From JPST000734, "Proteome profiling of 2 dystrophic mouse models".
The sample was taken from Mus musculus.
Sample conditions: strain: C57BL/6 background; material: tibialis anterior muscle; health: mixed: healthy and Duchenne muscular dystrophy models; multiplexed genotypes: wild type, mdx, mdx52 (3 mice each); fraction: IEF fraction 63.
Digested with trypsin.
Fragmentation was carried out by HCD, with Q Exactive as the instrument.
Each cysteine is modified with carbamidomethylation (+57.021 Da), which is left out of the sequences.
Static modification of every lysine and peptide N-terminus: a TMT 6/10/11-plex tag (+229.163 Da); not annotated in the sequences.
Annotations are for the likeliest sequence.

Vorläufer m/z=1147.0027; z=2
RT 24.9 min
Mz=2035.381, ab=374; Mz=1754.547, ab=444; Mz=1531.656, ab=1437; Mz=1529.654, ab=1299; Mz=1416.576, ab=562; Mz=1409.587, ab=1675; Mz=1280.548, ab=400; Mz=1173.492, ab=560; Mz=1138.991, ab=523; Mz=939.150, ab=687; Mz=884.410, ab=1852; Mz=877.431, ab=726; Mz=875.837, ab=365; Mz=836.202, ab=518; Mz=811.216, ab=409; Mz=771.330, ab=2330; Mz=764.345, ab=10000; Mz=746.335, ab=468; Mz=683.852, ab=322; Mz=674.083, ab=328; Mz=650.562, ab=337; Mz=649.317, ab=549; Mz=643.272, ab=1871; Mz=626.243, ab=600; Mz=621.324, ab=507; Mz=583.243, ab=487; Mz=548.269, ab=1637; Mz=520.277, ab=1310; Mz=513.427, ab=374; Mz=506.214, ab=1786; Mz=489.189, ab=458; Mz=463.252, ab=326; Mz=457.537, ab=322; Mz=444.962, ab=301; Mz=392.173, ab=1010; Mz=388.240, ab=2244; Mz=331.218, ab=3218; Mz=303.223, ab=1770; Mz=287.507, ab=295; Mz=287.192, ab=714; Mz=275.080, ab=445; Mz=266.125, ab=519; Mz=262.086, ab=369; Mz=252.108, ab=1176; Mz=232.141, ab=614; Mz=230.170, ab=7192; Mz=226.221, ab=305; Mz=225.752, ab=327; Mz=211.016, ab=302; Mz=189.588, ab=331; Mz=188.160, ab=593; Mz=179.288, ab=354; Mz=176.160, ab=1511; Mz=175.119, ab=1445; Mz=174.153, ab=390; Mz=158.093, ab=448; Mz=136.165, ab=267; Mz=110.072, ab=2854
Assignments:
y1 +R: 175.119
y2 +G: 232.141
y3 +C: 392.173
y4 +N: 506.214
y5 +H: 643.272
y7 +GA: 771.330
y8 +I: 884.410
y10 +CE: 1173.492
y12 +NE: 1416.576
y13 +I: 1529.654
b1 +T: 331.218
b2 +G: 388.240
b3 +C: 548.269
b4 +T: 649.317
b5 +D: 764.345
b6 +I: 877.431
b9 +NEC: 1280.548
b10 +E: 1409.587
y1-NH3: 158.093
y4-NH3: 489.189
y5-NH3: 626.243
b5-H2O: 746.335
a1: 303.223
a3: 520.277
a4: 621.324
int HN: 252.108
int CT: 262.086
int GAH: 266.125
int NC: 275.080
imm(H): 110.072
whole tag: 230.170
Matches:
1. TGCTDINECEIGAHNCGR	almost certain, 99%
Chemical formula: C86[13C]4H146N29[15N]O34S3
Monoisotopic mass: 2291.9884 Da
Precursor error: +1.0 ppm
Matched intensity: 80%
Backbone bonds with an ion: 15 of 17
Species: Mus musculus
Order taken from the database: N7-E8, G12-A13